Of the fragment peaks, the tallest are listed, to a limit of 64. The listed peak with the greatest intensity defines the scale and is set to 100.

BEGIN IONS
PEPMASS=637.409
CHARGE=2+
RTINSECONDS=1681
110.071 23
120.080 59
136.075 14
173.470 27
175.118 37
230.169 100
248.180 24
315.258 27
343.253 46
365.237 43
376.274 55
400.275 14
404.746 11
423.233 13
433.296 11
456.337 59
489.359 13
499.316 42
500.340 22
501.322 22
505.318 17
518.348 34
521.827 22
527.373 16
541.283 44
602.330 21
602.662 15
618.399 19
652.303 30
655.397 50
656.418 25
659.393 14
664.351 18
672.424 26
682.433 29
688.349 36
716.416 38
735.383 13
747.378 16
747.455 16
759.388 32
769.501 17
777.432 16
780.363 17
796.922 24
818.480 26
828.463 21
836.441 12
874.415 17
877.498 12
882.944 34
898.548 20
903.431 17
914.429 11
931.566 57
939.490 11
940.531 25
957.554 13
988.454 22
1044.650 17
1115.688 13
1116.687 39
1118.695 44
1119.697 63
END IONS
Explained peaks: tag ion = 230.169, b2 = 456.337, y6 = 931.566, y1 = 376.274, b1 = 343.253, a1 = 315.258, y5 = 818.480, b4 = 656.418, b6 = 898.548, y3 = 618.399, b5 = 769.501, y2 = 505.318, b3 = 527.373
Possible peptides:
1) [TMT6plex]-ILAELEK[TMT6plex] - weak
2) [TMT6plex]-LLAEIEK[TMT6plex] - very weak
3) [TMT6plex]-LLAELEK[TMT6plex] - very weak
I/L variants: identical fragment masses.
Observed mass: 1272.803 Da

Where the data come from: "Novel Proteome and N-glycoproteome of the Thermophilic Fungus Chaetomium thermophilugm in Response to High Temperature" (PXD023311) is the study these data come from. Organism(s): Thermochaetoides thermophila. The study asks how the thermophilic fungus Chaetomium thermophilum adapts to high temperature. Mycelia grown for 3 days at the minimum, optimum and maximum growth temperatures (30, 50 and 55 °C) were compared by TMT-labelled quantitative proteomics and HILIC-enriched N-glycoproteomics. Recorded for this sample: strain: CGMCC 3.17990; material: mycelium; medium: CCM medium; time: 3 days growth; temperature: 30, 50 and 55 °C mixed in one TMT set; fraction: 3. Peptides were generated by digestion with trypsin. Note that the data were acquired on Q Exactive Plus with HCD fragmentation.